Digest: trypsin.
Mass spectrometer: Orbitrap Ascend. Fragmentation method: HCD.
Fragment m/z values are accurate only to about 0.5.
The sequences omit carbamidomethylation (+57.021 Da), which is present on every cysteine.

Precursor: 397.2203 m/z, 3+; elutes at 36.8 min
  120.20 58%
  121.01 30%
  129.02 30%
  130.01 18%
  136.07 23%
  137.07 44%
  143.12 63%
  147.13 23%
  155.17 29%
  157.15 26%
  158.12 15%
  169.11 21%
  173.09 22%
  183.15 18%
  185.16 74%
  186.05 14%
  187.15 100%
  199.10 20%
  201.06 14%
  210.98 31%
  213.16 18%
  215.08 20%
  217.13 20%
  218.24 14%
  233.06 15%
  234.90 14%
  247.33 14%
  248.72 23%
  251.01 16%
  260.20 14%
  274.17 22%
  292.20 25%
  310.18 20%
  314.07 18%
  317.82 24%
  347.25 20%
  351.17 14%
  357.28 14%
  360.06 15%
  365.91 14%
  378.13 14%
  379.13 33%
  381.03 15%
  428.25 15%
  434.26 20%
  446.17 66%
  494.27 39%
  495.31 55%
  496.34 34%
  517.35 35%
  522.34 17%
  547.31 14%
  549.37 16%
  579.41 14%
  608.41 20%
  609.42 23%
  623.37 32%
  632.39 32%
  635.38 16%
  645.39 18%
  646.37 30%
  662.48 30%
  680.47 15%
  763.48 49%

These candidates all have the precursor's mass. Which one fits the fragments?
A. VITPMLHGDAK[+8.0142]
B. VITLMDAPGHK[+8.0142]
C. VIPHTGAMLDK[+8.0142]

The answer is B. The number of matched b and y ions is 3 for A, 8 for B and 5 for C.

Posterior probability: 99%
Fragment assignments: y1-H2O+ (137.07), y1+ (155.17), a2+ (185.16), b2+ (213.16), y2-H2O+ (274.17), y2+ (292.20), y4-H2O+ (428.25), y4+ (446.17), y5+ (517.35), y6+ (632.39), y7+ (763.48)